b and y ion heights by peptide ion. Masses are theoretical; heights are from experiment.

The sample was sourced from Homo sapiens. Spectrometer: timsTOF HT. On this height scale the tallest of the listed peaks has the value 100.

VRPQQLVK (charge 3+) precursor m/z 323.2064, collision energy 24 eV
[246.181,65%] "y2"
[256.177,77%] "b2"
[359.265,42%] "y3"
[481.288,100%] "b4"
[487.324,95%] "y4"
[609.347,98%] "b5"

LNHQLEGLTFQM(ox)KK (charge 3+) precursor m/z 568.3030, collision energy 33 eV
[275.208,84%] "y2"
[422.243,79%] "y3"
[493.252,48%] "b4"
[550.302,68%] "y4"
[605.829,85%] "y10²⁺"
[606.336,79%] "b5"
[669.858,78%] "y11²⁺"
[697.370,50%] "y5"
[735.378,44%] "b6"
[738.387,100%] "y12²⁺"
[792.400,56%] "b7"
[795.409,55%] "y13²⁺"
[798.418,80%] "y6"
[905.484,72%] "b8"
[911.502,65%] "y7"
[968.523,61%] "y8"

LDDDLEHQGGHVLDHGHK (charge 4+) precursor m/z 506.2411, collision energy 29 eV
[341.193,38%] "y3"
[478.252,40%] "y4"
[528.770,74%] "y10²⁺"
[592.800,45%] "y11²⁺"
[593.279,100%] "y5"
[609.263,45%] "b11²⁺"
[661.329,48%] "y12²⁺"
[706.363,31%] "y6"
[725.850,54%] "y13²⁺"
[782.392,55%] "y14²⁺"

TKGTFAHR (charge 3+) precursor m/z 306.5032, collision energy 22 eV
[230.150,77%] "b2"
[265.645,38%] "y4²⁺"
[312.178,100%] "y2"
[316.169,71%] "y5²⁺"
[344.680,44%] "y6²⁺"
[383.215,74%] "y3"
[530.283,69%] "y4"
[631.331,35%] "y5"
[688.353,37%] "y6"

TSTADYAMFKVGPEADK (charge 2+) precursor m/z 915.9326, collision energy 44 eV
[290.135,57%] "b3"
[476.199,41%] "b5"
[559.272,40%] "y5"
[616.294,100%] "y6"
[639.262,32%] "b6"
[710.299,58%] "b7"
[715.362,88%] "y7"
[841.340,61%] "b8"
[843.457,74%] "y8"
[988.408,38%] "b9"
[990.525,33%] "y9"
[1116.503,50%] "b10"
[1121.566,37%] "y10"
[1192.603,58%] "y11"
[1215.571,32%] "b11"

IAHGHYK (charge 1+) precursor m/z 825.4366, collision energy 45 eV
[310.176,24%] "y2"
[322.187,45%] "b3"
[379.209,51%] "b4"
[447.235,41%] "y3"
[504.257,69%] "y4"
[516.268,83%] "b5"
[641.315,100%] "y5"
[679.331,84%] "b6"
[712.353,42%] "y6"

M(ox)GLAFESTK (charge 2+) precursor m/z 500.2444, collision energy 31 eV
[205.064,10%] "b2"
[248.160,13%] "y2"
[318.148,27%] "b3"
[335.193,30%] "y3"
[389.185,7%] "b4"
[464.235,35%] "y4"
[611.304,31%] "y5"
[682.341,100%] "y6"
[795.425,21%] "y7"
[852.446,11%] "y8"

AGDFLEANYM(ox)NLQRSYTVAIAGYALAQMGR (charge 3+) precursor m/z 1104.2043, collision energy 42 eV
[244.093,65%] "b3"
[363.181,34%] "y3"
[391.161,42%] "b4"
[491.239,55%] "y4"
[504.245,53%] "b5"
[519.263,81%] "y10²⁺"
[562.277,32%] "y5"
[611.324,70%] "y12²⁺"
[633.288,46%] "b6"
[660.858,100%] "y13²⁺"
[675.361,63%] "y6"
[746.398,59%] "y7"
[818.368,65%] "b8"
[863.896,61%] "b15²⁺"
[909.461,34%] "y8"
[914.480,42%] "y17²⁺"
[966.483,21%] "y9"
[978.510,61%] "y18²⁺"
[995.952,39%] "b17²⁺"
[1037.520,44%] "y10"
[1045.486,48%] "b18²⁺"
[1081.005,43%] "b19²⁺"
[1137.547,90%] "b20²⁺"
[1150.604,34%] "y11"
[1173.065,45%] "b21²⁺"
[1201.576,80%] "b22²⁺"
[1221.641,36%] "y12"
[1304.144,40%] "y23²⁺"
[1320.709,32%] "y13"
[1375.168,56%] "b25²⁺"
[1404.184,35%] "y25²⁺"
[1421.757,73%] "y14"
[1460.726,39%] "y26²⁺"
[1474.716,87%] "b27²⁺"

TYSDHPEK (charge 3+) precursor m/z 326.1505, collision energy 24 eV
[276.155,100%] "y2"
[356.667,26%] "y6²⁺"
[373.208,49%] "y3"
[510.267,17%] "y4"
[604.236,16%] "b5"
[625.294,41%] "y5"
[712.326,34%] "y6"